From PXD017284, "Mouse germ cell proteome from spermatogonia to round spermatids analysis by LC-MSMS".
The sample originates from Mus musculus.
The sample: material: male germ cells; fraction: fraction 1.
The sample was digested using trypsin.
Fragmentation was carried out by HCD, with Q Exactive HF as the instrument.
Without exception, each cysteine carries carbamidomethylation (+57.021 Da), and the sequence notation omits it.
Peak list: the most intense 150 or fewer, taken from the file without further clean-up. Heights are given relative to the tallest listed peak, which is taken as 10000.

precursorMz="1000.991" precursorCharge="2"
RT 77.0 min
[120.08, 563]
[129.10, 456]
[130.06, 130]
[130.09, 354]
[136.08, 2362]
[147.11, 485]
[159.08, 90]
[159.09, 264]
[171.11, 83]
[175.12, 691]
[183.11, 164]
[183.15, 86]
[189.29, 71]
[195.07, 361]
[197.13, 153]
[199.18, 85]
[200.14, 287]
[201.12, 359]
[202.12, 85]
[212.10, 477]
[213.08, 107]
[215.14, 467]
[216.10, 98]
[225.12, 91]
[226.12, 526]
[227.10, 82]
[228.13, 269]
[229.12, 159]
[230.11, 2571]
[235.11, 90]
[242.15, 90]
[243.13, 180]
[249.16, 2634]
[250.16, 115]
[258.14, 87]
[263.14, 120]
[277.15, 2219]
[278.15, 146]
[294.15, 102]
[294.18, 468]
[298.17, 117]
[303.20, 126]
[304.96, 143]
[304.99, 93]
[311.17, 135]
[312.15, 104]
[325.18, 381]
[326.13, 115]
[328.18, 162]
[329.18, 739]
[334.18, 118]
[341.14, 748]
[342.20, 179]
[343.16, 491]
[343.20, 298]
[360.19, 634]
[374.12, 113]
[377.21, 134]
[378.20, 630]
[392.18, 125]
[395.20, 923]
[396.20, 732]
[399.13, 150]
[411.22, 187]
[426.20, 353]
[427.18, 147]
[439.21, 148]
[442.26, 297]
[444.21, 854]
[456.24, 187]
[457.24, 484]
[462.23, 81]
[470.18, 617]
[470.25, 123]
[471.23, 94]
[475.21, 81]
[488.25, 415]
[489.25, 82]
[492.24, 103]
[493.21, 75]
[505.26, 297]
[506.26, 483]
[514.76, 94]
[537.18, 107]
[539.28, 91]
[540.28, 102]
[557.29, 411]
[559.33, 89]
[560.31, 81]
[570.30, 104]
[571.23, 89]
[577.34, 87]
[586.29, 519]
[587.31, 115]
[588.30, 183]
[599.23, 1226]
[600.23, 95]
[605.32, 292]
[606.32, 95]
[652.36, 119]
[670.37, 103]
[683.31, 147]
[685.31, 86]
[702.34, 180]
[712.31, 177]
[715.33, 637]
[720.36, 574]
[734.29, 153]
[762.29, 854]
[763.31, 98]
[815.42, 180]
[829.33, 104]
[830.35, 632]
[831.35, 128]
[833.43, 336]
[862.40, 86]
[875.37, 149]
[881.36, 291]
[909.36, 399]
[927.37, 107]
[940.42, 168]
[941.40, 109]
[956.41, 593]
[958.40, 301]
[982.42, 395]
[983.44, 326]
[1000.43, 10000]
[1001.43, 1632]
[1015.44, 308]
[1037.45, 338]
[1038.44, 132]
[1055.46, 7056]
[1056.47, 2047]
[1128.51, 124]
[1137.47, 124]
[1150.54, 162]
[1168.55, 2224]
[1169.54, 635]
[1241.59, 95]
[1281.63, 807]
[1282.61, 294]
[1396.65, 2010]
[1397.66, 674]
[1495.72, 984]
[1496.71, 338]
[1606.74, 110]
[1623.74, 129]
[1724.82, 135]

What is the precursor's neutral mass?
Multiplying (m/z − 1.00728) by 2 gives a neutral mass of 1999.967 Da.

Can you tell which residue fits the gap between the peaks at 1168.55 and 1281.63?
Observed 113.08, residue mass 113.08, matched to leucine or isoleucine (L/I).

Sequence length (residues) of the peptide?
It contains 16 residues.

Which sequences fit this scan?
YLTQVDILPQDEEYFK (confidence 99%)

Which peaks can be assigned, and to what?
120.08 immonium F | 129.10 y1-H2O | 130.09 y1-NH3 | 136.08 immonium Y | 147.11 y1 | 197.13 int(LT-H2O) | 200.14 int(QV-CO) | 201.12 int(DI-CO) | 202.12 int(TQ-CO) | 212.10 int(TQ-H2O) | 215.14 int(LT) | 226.12 int(PQ) | 228.13 int(QV) | 229.12 int(DI) | 230.11 int(TQ) | 249.16 a2 | 277.15 b2 | 278.15 b2 13C | 294.18 y2 | 311.17 int(TQV-H2O) | 325.18 int(LTQ-H2O) | 328.18 int(VDI) | 329.18 int(TQV) | 341.14 int(PQD) | 342.20 int(DIL) | 343.16 int(QVD) | 343.20 int(LTQ) | 360.19 b3-H2O | 374.12 int(DEE) | 378.20 b3 | 442.26 int(LTQV) | 444.21 int(TQVD) | 456.24 int(QVDI) | 457.24 y3 | 488.25 b4-H2O | 489.25 b4-H2O 13C | 506.26 b4 | 537.18 int(DEEY) | 586.29 y4 | 587.31 b5-H2O | 588.30 b5-NH3 | 599.23 int(PQDEE) | 600.23 int(PQDEE) 13C | 605.32 b5 | 606.32 b5 13C | 702.34 b6-H2O | 715.33 y5 | 720.36 b6 | 762.29 int(PQDEEY) | 815.42 b7-H2O | 830.35 y6 | 831.35 y6 13C | 833.43 b7 | 958.40 y7 | 1037.45 y8-H2O | 1038.44 y8-NH3 | 1055.46 y8 | 1056.47 y8 13C | 1150.54 y9-H2O | 1168.55 y9 | 1169.54 y9 13C | 1281.63 y10 | 1396.65 y11 | 1397.66 y11 13C | 1495.72 y12 | 1606.74 y13-NH3 | 1724.82 y14

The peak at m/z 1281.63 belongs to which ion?
At m/z 1281.63 the ion is y10, which denotes the last 10 residues (ILPQDEEYFK), charge 1+.

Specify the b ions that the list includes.
b2, b3, b4, b5, b6 and b7.